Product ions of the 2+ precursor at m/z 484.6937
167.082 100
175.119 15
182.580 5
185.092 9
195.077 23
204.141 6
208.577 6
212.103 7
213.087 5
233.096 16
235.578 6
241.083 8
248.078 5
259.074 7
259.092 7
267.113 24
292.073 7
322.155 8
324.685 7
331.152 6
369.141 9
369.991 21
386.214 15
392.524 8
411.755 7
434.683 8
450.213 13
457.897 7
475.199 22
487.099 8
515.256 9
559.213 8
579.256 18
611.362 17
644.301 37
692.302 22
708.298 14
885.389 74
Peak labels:
175.119,y1 +R
322.155,y2 +M(ox)
450.213,y3 +Q
579.256,y4 +E
708.298,y5 +E
386.214,y3-CH4SO
515.256,y4-CH4SO
644.301,y5-CH4SO
233.096,a2
Call: EMEEQM(ox)R
ID confidence: 90%
Other contenders: none
Mods: oxidation on M6; Molecular formula: C36H61N11O16S2; Precursor error: -1.1 ppm; Bonds covered: 5 of 6; Protein's organism: Mus musculus; Precursor neutral mass: 967.373 Da; Order not shown by the fragments: E1-M2

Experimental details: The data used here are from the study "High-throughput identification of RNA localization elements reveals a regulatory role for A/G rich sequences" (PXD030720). The sample was taken from Mus musculus. Desthiobiotinylated in vitro transcribed RNA probes on streptavidin beads incubated with differentiated CAD or N2a cell lysate; eluates TCA-precipitated, microwave-assisted trypsin digestion; nanoAcquity UPLC with Q Exactive, HCD; MaxQuant label-free. Sample details: material: RNA pull-down eluate from differentiated neuronal cell lysate; extract: desthiobiotinylated RNA affinity purification. The peptides come from proteins digested with trypsin. The mass spectrometer was Q Exactive HF. Fragment m/z values are singly charged equivalents where a charge could be assigned, and as recorded otherwise.